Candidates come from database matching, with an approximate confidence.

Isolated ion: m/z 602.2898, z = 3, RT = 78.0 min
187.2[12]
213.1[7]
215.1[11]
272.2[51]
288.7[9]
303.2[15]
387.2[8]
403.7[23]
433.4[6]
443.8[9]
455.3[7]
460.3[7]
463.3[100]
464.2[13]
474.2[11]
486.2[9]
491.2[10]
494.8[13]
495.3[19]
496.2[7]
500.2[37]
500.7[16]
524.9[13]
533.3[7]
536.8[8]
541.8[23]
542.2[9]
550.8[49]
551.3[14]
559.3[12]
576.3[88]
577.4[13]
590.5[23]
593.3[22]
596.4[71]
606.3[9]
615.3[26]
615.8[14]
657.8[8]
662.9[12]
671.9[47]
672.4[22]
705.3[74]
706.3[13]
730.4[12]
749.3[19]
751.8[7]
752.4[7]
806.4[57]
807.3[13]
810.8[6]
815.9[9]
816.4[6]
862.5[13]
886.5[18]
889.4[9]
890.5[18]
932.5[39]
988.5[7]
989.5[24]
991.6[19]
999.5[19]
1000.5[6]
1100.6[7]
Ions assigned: 303.2 = y2 | 463.3 = y3 | 576.3 = y4 | 288.7 = y4^2+ | 705.3 = y5 | 806.4 = y6 | 403.7 = y6^2+ | 460.3 = y7^2+ | 215.1 = b2 | 886.5 = b9 | 443.8 = b9^2+ | 999.5 = b10 | 500.2 = b10^2+ | 1100.6 = b11 | 550.8 = b11^2+ | 671.9 = b13^2+ | 751.8 = b14^2+ | 815.9 = b15^2+ | 559.3 = y4-NH3 | 541.8 = b11-H2O^2+ | 606.3 = b12-H2O^2+ | 662.9 = b13-H2O^2+ | 187.2 = a2 | 615.3 = b12^2+ or a6 | 596.4 = parent-H2O^3+ | 464.2 = y3 isotope | 577.4 = y4 isotope | 706.3 = y5 isotope | 807.3 = y6 isotope | 1000.5 = b10 isotope
Proposed peptide: TLHGFSGADLTEIC[Carbamidomethyl]QR
How sure: 0.99
Chemical formula: C76H121N23O26S; Monoisotopic mass: 1803.8574 Da; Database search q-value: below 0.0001; Source protein: Cell division cycle protein 48 (AB1Y20_016926, A0AB34ICJ4); Location: 651-666; Observed mass: 1803.848 Da; Order taken from the database: T1-L2, H3-D9

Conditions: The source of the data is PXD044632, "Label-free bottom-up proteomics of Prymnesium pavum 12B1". Taxonomy: Prymnesium parvum. Conditions of this sample: strain: 12B1; material: lyophilized cell pellet; extract: tryptic peptides (urea/SDS lysate). The protease used was trypsin. Data were collected with CID fragmentation on Orbitrap Fusion. Fragment m/z values are accurate only to about 0.5.